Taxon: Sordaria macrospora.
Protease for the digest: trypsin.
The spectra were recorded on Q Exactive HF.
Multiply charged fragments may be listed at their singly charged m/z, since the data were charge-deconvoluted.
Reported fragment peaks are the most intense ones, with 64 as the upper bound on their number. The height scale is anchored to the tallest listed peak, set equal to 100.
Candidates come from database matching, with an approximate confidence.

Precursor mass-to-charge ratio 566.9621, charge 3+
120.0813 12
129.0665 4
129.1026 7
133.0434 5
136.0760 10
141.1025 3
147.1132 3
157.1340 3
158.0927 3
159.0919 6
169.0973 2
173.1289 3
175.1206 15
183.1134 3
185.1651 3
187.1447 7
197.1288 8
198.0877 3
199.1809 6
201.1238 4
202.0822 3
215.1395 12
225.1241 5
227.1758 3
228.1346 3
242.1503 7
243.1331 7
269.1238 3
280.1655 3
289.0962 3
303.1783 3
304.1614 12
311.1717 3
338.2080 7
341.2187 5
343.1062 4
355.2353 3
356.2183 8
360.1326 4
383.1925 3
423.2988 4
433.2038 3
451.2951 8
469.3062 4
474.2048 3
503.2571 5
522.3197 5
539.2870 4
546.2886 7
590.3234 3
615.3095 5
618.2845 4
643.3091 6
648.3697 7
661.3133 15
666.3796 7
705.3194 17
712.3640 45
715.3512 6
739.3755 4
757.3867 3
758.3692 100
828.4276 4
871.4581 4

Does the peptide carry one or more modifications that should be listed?
Yes, the peptide has carbamidomethylation on C6 and formylation on S10.

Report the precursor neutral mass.
1697.864 Da, from (m/z − 1.00728) × 3.

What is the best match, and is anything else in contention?
1. EILIQC(cam)ALPS(fo)LEER, good

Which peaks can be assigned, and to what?
C(cam) immonium at 133.0434, y1-NH3 at 158.0927, y1 at 175.1206, internal IL-CO at 199.1809, a2 at 215.1395, b2-H2O at 225.1241, internal IL at 227.1758, internal IQ at 242.1503, b2 at 243.1331, internal QC(cam) at 289.0962, y2 at 304.1614, b3-H2O at 338.2080, internal LIQ at 355.2353, b3 at 356.2183, internal QC(cam)A at 360.1326, y3 at 433.2038, b4-H2O at 451.2951, b4 at 469.3062, y4 at 546.2886, y5-H2O at 643.3091, y5 at 661.3133, b6-H2O at 739.3755, b6 at 757.3867, y6 at 758.3692, b7 at 828.4276, y7 at 871.4581

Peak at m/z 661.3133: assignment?
The signal at m/z 661.3133 is annotated y5: the last 5 residues (SLEER), charge 1+.

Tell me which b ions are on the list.
b2, b3, b4, b6 and b7.